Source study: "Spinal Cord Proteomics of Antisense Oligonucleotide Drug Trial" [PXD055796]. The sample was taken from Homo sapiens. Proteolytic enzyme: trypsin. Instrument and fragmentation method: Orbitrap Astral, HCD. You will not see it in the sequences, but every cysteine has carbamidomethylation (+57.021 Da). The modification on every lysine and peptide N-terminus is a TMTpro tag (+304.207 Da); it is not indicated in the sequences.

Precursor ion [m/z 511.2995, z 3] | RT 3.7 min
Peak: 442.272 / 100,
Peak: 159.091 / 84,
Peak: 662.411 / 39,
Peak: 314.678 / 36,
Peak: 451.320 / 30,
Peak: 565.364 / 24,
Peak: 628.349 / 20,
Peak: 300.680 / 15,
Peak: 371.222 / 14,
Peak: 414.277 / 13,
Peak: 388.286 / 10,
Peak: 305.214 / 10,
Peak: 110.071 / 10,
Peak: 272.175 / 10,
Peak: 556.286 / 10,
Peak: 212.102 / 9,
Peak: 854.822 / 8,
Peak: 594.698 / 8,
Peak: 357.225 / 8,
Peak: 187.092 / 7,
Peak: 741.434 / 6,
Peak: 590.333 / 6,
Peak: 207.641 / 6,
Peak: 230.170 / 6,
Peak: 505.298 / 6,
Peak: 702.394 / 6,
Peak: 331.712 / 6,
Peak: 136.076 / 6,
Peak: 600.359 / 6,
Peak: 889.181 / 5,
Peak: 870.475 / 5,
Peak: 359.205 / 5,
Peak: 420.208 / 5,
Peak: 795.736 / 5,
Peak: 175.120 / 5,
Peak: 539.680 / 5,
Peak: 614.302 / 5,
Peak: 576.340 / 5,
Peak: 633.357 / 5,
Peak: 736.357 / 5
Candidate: HWLEPNK (confidence 98%)
PTMs: only the fixed ones | Molecular formula: C59[13C]14H112N14[15N]4O17 | Explained intensity: 73% | Cleavages seen: 6 of 6 | Observed mass: 1530.877 Da | Stretches of unproven order: none
Peak identities: 442.272 b(1); 159.091 W immonium; 662.411 y(3); 314.678 b(2)++; 451.320 y(1); 565.364 y(2); 628.349 b(2); 371.222 b(3)++; 414.277 a(1); 305.214 intact tag; 110.071 H immonium; 212.102 internal PN; 741.434 b(3); 505.298 precursor-H2O+++; 331.712 y(3)++; 600.359 a(2); 870.475 b(4)